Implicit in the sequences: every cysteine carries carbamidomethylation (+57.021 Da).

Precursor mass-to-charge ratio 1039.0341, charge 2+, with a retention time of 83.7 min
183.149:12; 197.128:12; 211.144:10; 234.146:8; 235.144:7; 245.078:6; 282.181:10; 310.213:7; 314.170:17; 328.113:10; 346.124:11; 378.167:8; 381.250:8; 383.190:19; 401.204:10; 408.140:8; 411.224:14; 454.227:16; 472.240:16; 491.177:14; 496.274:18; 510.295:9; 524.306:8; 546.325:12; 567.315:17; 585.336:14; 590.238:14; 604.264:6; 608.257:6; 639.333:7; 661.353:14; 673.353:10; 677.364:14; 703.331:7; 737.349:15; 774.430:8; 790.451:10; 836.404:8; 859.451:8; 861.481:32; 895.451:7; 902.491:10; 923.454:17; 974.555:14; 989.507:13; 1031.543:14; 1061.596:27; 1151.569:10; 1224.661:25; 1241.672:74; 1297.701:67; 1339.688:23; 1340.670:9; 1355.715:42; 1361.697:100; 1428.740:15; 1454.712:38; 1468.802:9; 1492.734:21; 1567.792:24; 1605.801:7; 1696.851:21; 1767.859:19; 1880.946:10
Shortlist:
- VPLAELDDYSIALSSITGGR, high
Modified residues: none; Elemental formula: C91H149N23O32; Calculated mass: 2076.0739 Da; Explained intensity: 35%; Bond coverage: 13 of 19; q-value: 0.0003
Fragment matches: y7 677.364; y8 +L 790.451; y9 +A 861.481; y10 +I 974.555; y11 +S 1061.596; y12 +Y 1224.661; y13 +D 1339.688; y14 +D 1454.712; y15 +L 1567.792; y16 +E 1696.851; y17 +A 1767.859; y18 +L 1880.946; y19^2 +P 989.507; b2 +VP 197.128; b3 +L 310.213; b4 +A 381.250; b5 +E 510.295; y13-H2O^2 661.353; int(PLA) 282.181; int(LAE) 314.170; int(PLAE) 411.224; int(PLAEL) 524.306; int(PLAELD) 639.333

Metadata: Derived from Segatella baroniae B14. Recorded for this sample: strain: B14; material: cells; medium: M2-B. Cleaved with trypsin. The spectra come from Q Exactive HF, and fragmentation was by HCD.